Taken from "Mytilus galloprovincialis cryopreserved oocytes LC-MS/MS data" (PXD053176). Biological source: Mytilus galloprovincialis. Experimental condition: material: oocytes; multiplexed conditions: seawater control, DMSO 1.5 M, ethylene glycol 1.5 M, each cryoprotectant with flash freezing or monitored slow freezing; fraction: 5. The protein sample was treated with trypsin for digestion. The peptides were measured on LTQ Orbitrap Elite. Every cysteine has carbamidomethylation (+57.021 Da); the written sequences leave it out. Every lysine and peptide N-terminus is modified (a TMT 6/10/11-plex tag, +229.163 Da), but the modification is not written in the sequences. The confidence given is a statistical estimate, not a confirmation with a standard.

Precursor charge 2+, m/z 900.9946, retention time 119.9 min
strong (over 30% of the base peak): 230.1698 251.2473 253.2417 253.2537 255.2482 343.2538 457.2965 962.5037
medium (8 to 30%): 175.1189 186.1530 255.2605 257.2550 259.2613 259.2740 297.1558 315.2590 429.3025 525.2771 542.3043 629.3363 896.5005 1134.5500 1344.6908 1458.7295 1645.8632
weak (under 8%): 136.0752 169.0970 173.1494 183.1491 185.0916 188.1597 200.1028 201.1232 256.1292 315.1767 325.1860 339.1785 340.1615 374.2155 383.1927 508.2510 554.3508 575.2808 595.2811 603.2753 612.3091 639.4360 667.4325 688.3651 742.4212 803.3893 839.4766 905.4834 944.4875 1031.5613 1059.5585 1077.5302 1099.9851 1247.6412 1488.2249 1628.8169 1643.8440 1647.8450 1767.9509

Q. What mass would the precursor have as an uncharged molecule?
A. 1799.975 Da, found by subtracting 1.00728 from the m/z and multiplying the difference by 2.

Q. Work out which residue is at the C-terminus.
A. It is arginine (R).

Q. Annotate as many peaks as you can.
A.
175.12 y1
374.22 y3
542.30 y5
629.34 y6
742.42 y7
905.48 y8
962.50 y9
1077.53 y10
1134.55 y11
1247.64 y12
1344.69 y13
1458.73 y14
343.25 b1
457.30 b2
554.35 b3
667.43 b4
839.48 b6
896.50 b7
1059.56 b8
525.28 y5-NH3
612.31 y6-NH3
944.49 y9-H2O
315.26 a1
429.30 a2
639.44 a4
169.10 internal-PA
185.09 internal-SP
200.10 internal-AQ
201.12 internal-IS
256.13 internal-SPA
297.16 internal-PAQ
325.19 internal-NPI
383.19 internal-PIGD
603.28 internal-PIGDGY
136.08 imm. Y
230.17 tag ion

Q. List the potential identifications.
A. {"LNPIGDGYISPAQAR": "99%"}

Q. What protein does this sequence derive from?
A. Uncharacterized protein (MGAL_10B036451, A0A8B6GCT4), residues 777 to 791.

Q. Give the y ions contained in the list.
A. y1, y3, y5, y6, y7, y8, y9, y10, y11, y12, y13 and y14.